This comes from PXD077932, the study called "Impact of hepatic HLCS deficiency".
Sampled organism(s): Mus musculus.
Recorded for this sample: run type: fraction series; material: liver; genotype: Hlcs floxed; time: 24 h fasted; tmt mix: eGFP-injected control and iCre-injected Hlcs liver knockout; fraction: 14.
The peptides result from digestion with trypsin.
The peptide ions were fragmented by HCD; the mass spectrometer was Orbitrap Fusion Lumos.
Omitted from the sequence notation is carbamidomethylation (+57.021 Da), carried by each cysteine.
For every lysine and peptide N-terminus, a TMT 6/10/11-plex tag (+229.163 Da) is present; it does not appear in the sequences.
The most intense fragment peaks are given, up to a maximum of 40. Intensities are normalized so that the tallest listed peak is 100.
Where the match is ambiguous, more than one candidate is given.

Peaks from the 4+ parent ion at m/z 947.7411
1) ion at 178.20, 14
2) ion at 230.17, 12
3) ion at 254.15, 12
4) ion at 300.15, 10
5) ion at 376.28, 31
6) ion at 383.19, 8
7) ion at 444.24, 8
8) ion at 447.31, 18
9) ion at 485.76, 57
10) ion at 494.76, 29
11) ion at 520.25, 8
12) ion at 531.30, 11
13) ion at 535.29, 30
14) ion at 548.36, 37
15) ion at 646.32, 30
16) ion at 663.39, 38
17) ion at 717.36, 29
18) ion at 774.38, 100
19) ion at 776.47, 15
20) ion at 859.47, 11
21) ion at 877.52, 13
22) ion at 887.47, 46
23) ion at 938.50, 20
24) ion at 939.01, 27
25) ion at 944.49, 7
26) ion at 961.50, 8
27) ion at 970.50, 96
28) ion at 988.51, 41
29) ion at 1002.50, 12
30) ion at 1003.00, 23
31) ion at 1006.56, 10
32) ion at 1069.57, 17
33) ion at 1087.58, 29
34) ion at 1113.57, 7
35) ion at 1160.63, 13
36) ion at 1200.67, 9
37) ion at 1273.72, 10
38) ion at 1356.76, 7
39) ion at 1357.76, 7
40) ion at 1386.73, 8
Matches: {"SVDDAGITVIGELGLDPGLDHM(+15.99)LAM(+15.99)ETIDTAK": 0.98}
PTMs: oxidation on M22 and oxidation on M25; Elemental formula: C157[13C]8H273N37[15N]2O57S2; Mass error: +1.1 ppm; Intensity explained: 75%; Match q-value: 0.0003; Species: Mus musculus; Neutral mass: 3786.935 Da; Stretches of unproven order: S1-D3, G11-E12, L13-D16, P17-M25
Marked peaks:
230.17 → whole tag
300.15 → int IGE
376.28 → y1+
383.19 → int GLDP
447.31 → y2+
520.25 → int PGLDH
531.30 → b3+
548.36 → y3+
646.32 → b4+
663.39 → y4+
717.36 → b5+
774.38 → b6+
776.47 → y5+
859.47 → a7+
877.52 → y6+
887.47 → b7+
970.50 → b8-H2O+
988.51 → b8+
1002.50 → y16++
1003.00 → y16++ iso1
1006.56 → y7+
1069.57 → b9-H2O+
1087.58 → b9+
1160.63 → y9-CH4SO+
1200.67 → b10+
1273.72 → y10-CH4SO+
1386.73 → b12+